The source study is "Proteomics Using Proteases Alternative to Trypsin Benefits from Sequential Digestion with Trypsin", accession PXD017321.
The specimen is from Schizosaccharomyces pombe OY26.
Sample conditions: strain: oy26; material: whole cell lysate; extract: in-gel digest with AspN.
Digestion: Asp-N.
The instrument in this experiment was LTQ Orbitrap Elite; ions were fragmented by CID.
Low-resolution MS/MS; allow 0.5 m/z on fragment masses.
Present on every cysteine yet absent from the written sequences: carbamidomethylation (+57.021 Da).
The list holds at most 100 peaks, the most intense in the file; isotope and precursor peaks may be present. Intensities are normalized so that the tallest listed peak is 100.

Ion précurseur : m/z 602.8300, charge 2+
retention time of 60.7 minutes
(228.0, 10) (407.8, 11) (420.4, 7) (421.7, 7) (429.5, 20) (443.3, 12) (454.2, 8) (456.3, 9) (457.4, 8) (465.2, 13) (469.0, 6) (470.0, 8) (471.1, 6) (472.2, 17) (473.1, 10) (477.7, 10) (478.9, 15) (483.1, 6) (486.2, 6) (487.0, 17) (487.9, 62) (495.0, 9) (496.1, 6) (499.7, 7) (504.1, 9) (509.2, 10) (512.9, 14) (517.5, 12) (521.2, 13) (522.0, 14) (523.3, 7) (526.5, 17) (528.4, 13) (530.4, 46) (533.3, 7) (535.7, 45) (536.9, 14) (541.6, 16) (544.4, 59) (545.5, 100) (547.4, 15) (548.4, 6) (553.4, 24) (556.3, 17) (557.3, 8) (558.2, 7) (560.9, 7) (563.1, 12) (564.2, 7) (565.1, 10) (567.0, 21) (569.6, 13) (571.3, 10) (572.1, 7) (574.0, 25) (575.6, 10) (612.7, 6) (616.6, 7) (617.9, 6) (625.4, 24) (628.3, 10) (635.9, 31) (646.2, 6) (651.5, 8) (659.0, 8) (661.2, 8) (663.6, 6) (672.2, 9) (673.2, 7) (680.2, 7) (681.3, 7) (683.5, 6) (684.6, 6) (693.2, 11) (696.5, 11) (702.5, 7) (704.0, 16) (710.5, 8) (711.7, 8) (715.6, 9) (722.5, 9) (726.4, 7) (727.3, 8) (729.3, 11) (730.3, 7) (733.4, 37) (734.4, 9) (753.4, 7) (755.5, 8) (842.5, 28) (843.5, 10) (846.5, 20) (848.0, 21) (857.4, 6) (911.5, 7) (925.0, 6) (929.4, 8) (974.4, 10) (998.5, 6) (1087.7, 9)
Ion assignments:
- y7+, 733.4
- y8+, 846.5
- y9+, 974.4
- y9++, 487.9
- y10++, 545.5
- b4+, 472.2
- b5+, 628.3
- b6+, 729.3
- b7+, 842.5
- b8+, 929.4
- b10+, 1087.7
- b10++, 544.4
- b4-H2O+, 454.2
- b8-H2O+, 911.5
- b9-H2O+, 998.5
- y7+ isotope, 734.4
- b7+ isotope, 843.5
Putative peptide: DDKIRTISSAV (0.99)
Mods: none; Formula: C50H89N15O19; Explained intensity: 30%; Cleavages seen: 9 of 10; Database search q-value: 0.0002; Protein: Histidine--tRNA ligase, mitochondrial (hts1, O43011); Position in protein: 261-271; Observed mass: 1203.645 Da